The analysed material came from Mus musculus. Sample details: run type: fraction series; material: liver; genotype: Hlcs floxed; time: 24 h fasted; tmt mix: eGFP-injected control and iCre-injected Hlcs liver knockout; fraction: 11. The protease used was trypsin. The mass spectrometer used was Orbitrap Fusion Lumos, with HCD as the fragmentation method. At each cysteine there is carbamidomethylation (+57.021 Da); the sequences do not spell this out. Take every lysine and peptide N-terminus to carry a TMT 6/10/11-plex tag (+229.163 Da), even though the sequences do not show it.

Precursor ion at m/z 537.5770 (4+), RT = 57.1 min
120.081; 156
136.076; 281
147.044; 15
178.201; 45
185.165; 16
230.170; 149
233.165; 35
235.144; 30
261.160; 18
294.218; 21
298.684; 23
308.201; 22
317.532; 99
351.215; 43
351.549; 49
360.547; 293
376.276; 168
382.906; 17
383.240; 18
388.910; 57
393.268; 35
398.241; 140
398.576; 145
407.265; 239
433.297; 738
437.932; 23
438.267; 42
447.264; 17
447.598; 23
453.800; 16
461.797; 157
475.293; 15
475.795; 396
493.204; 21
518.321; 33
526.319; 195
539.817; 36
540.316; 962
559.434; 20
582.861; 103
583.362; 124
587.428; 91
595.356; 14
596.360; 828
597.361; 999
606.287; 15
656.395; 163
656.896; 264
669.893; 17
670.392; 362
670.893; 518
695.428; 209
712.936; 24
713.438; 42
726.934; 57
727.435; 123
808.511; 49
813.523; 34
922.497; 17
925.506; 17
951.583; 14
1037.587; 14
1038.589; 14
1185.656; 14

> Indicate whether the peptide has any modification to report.
Modifications to report: none.

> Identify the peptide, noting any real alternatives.
KPEHELFLVYGK
Estimated confidence: 0.99

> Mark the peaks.
ion	m/z
imm. F	120.081
imm. Y	136.076
cleaved tag	230.170
LF-CO internal	233.165
LF internal	261.160
b1++	294.218
y3++	298.684
b4+++	317.532
b5+++	360.547
y1	376.276
b6+++	398.241
b6+++ isotope	398.576
b3++	407.265
y2	433.297
b7+++	447.264
b7+++ isotope	447.598
b4++	475.795
PEHE internal	493.204
y7-NH3++	526.319
b5++	540.316
a1	559.434
b1	587.428
y3	596.360
PEHEL internal	606.287
b7++	670.392
b7++ isotope	670.893
y4	695.428
b8++	726.934
y5	808.511
b3	813.523

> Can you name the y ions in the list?
y1, y2, y3, y4 and y5.

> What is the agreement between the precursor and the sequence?
The expected m/z is 537.5763, making the error +1.4 ppm.

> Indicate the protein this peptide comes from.
Prolow-density lipoprotein receptor-related protein 1 (Lrp1, Q91ZX7), residues 522 to 533.